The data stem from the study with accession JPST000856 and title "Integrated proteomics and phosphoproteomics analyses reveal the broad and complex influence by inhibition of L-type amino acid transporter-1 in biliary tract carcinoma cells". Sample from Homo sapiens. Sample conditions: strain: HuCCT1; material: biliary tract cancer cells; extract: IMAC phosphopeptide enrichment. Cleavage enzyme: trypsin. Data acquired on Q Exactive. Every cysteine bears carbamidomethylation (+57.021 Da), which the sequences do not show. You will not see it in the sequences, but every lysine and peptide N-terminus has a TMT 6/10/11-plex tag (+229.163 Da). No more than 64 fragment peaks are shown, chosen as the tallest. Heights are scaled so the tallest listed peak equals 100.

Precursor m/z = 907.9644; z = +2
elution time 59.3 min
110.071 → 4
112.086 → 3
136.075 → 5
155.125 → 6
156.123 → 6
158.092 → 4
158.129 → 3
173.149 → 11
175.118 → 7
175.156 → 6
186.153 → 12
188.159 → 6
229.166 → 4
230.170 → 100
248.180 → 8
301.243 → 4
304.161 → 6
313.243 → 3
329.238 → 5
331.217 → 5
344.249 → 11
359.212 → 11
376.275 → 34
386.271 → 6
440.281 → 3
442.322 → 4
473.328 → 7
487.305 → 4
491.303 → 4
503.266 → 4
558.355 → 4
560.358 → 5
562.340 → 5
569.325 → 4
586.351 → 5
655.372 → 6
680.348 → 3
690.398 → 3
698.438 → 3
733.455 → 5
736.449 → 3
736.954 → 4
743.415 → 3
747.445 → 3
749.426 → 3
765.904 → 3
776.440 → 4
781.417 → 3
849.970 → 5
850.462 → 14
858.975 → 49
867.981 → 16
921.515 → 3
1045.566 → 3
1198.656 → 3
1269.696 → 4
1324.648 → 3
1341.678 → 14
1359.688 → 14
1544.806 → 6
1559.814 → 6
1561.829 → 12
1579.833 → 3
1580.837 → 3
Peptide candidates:
* RAES[Phospho]MLQQADK (near certain)
PTMs: phosphorylation on S4 | Formula: C67[13C]8H130N19[15N]2O26PS | Calculated monoisotopic mass: 1813.9163 Da | Error: -1.1 ppm | Intensity explained: 46% | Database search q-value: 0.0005 | Neutral mass: 1813.914 Da | Order not shown by the fragments: A2-E3, S4-Q7
Fragment matches:
112.086	R-17 immonium
230.170	tag ion
376.275	y1
386.271	b1
440.281	b2-17
491.303	y2
558.355	a3
562.340	y3
569.325	b3-17
586.351	b3
655.372	b4-98
690.398	y4
858.975	prec-98^2
1341.678	b10-98